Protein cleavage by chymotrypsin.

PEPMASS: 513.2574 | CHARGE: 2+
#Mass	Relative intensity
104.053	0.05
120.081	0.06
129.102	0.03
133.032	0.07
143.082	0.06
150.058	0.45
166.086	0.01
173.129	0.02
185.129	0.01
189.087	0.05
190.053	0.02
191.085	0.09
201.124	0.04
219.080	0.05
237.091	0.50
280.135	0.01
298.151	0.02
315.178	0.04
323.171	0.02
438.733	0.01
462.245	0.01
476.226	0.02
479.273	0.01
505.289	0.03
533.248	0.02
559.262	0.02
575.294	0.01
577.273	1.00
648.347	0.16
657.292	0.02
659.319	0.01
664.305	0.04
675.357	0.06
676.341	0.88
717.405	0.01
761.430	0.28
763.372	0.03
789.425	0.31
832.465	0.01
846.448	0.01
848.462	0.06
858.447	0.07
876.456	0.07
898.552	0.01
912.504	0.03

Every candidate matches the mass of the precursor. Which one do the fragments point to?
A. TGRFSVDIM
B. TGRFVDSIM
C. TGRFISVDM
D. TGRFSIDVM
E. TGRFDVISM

Choice E (TGRFDVISM). Matched ions (b and y): 7 for A, 7 for B, 6 for C, 5 for D and 9 for E.

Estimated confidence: 0.99
Peak assignments: {"y1": 150.058, "y2": 237.091, "b3": 315.178, "b4": 462.245, "b5": 577.273, "b6": 676.341, "b7": 789.425, "b8": 876.456, "b8²⁺": 438.733, "y2-H2O": 219.080, "b3-NH3": 298.151, "b5-H2O": 559.262, "b5-H2O²⁺": 280.135, "b6-NH3": 659.319, "b8-H2O": 858.447, "a6": 648.347, "a7": 761.430, "a8": 848.462, "int. IS-CO": 173.129, "int. IS": 201.124, "int. GRFD": 476.226, "imm. M": 104.053, "imm. F": 120.081}